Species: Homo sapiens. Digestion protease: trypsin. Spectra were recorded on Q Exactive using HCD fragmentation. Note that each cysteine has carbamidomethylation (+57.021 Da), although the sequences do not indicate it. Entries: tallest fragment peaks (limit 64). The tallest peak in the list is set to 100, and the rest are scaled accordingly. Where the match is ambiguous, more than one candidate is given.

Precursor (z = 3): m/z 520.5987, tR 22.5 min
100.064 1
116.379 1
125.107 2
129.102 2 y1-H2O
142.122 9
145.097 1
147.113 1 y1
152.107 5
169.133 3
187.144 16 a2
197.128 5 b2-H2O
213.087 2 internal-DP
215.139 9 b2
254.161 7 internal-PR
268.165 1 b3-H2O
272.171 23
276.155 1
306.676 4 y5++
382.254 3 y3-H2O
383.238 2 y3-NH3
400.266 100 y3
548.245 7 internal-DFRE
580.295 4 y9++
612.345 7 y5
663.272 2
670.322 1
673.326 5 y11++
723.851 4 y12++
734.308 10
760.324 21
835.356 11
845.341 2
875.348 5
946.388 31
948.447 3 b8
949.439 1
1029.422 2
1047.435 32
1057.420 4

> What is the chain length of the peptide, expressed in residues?
Peptide length = 13 residues.

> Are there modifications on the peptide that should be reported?
No, nothing to report.

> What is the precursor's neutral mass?
It comes to 1558.774 Da, via (m/z − 1.00728) × 3.

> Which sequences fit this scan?
LTADFREDPDPRK
ID confidence: almost certain, 99%
Other contenders: n/a

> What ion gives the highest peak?
What appears at m/z 400.266 is y3, namely the last 3 residues (PRK), charge 1+.

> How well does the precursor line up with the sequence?
Calculation gives m/z 520.5986, hence an error of +0.2 ppm.